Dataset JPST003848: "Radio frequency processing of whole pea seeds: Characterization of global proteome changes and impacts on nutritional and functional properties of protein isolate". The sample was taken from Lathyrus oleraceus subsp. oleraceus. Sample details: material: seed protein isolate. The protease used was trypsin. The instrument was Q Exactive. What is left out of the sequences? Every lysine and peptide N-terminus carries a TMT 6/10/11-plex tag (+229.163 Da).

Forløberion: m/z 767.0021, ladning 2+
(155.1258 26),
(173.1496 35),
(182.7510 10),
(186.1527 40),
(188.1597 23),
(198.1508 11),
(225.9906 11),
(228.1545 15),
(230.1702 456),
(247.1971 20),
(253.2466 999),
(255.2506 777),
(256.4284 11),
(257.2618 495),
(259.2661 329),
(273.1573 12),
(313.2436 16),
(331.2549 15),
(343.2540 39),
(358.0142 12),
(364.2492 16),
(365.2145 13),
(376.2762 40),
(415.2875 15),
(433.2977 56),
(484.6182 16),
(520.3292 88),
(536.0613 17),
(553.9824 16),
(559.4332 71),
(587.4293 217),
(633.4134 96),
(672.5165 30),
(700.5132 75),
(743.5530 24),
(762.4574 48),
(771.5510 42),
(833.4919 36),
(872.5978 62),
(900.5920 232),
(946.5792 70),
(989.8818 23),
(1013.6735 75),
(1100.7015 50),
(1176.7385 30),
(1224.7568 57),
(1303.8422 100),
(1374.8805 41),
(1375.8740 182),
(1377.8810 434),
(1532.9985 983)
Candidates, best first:
1. KLAEISGK (99%)
Formula: C61[13C]12H128N13[15N]3O18 | Error: -0.6 ppm | Bond coverage: 7 of 7 | Species: Pisum sativum | Measured neutral mass: 1531.990 Da | Order not shown by the fragments: none
Labelled peaks:
| m/z | ion |
|---|---|
| 376.2762 | y1 |
| 433.2977 | y2 |
| 520.3292 | y3 |
| 633.4134 | y4 |
| 762.4574 | y5 |
| 833.4919 | y6 |
| 946.5792 | y7 |
| 587.4293 | b1 |
| 700.5132 | b2 |
| 771.5510 | b3 |
| 900.5920 | b4 |
| 1013.6735 | b5 |
| 1100.7015 | b6 |
| 415.2875 | y2-H2O |
| 559.4332 | a1 |
| 672.5165 | a2 |
| 743.5530 | a3 |
| 872.5978 | a4 |
| 1532.9985 | precursor |
| 230.1702 | intact tag |